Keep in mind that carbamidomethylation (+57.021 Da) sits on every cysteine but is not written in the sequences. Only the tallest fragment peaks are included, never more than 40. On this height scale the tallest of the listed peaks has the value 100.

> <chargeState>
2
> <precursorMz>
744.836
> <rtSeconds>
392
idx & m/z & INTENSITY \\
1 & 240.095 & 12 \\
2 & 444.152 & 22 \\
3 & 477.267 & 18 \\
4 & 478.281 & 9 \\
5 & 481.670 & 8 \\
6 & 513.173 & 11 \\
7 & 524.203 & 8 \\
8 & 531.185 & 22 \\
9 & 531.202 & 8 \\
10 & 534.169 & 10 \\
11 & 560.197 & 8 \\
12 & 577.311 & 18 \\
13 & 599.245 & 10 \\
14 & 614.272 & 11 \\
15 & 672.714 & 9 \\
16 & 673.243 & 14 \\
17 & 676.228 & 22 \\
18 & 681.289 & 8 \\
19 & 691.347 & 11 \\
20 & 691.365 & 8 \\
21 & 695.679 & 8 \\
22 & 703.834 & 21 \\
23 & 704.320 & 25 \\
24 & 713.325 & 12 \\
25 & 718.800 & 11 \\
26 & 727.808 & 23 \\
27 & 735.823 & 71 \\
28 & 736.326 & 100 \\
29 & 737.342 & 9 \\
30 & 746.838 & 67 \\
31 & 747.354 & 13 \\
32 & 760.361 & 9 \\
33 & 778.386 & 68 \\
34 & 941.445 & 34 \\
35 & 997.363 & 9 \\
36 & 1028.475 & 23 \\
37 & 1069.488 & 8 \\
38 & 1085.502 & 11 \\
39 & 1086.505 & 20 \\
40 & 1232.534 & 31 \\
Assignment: QQM[+15.9949]GSYSNTSIEK (strong)
PTMs: oxidation on M3
Chemical formula: C60H97N17O25S
Calculated mass: 1487.6562 Da
Intensity explained: 53%
Backbone bonds with an ion: 7 of 12
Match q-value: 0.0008
Residues the ladder does not order: T9-K13
Peak annotations:
  736.326 prec-NH3++
  735.823 prec-H2O++
  778.386 y7
  941.445 y8
  1232.534 y11
  1028.475 y9
  531.185 b5-NH3
  444.152 b4-NH3
  577.311 y5
  240.095 b2-NH3
  1085.502 y10
  760.361 y7-H2O
  691.365 y6

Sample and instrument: Sample conditions: organism: Macaca fascicularis; material: sperm. Digestion enzyme: trypsin. Data acquired on timsTOF Pro.